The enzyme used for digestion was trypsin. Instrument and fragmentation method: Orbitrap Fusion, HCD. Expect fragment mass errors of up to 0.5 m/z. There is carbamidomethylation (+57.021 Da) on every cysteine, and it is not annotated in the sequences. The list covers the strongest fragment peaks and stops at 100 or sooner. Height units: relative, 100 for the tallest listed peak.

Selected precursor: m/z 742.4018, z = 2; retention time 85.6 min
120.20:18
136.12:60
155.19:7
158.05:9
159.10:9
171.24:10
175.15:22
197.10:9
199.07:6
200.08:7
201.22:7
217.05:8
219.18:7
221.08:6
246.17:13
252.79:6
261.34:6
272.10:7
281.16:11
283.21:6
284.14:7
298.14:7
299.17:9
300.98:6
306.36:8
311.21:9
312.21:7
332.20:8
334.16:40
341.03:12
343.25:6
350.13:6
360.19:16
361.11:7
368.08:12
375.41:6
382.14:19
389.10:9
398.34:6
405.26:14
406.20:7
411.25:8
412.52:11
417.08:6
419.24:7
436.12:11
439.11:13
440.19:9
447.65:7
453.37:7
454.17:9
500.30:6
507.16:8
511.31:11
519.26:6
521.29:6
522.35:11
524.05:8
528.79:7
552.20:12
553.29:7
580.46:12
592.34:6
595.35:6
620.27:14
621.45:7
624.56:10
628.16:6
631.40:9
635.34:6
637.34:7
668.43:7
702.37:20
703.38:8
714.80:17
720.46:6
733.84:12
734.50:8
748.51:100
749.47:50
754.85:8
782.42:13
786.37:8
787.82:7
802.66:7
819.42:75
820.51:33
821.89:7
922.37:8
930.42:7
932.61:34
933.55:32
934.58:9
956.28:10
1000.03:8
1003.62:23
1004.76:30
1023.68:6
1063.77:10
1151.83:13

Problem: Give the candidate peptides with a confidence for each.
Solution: LGYFALAPELYAR (confidence 99%)

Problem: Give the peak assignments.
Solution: 175.15 [y1 +R]; 246.17 [y2 +A]; 522.35 [y4 +LY]; 748.51 [y6 +PE]; 819.42 [y7 +A]; 932.61 [y8 +L]; 1003.62 [y9 +A]; 171.24 [b2 +LG]; 334.16 [b3 +Y]; 552.20 [b5 +FA]; 158.05 [y1-NH3]; 120.20 [Imm-F]; 136.12 [Imm-Y]; 749.47 [y6 iso1]; 820.51 [y7 iso1]